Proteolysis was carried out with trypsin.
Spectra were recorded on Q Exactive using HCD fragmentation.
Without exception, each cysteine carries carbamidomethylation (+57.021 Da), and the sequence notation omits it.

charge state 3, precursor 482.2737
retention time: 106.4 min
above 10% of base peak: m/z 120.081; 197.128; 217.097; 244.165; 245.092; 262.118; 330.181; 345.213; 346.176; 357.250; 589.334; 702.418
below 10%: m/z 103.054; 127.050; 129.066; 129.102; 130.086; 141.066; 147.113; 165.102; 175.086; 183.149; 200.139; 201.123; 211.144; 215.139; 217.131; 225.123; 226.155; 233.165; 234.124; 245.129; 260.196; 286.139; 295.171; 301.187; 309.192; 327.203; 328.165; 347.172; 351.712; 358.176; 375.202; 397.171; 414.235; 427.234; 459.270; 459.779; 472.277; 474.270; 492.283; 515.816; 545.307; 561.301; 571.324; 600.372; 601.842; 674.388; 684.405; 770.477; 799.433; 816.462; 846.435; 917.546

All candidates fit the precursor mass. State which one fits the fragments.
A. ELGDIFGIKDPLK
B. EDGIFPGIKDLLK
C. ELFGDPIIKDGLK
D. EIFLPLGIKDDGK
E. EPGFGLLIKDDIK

ELGDIFGIKDPLK, option A.

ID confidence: 0.99
Ion assignments:
ion	m/z
immonium F	120.081
y1-H2O	129.102
y1-NH3	130.086
y1	147.113
a2	215.139
b2-H2O	225.123
y2	260.196
internal LGD	286.139
y3	357.250
b4-H2O	397.171
internal GIKD	414.235
y4	472.277
y9++	515.816
y5	600.372
y11++	601.842
y7	770.477
y8	917.546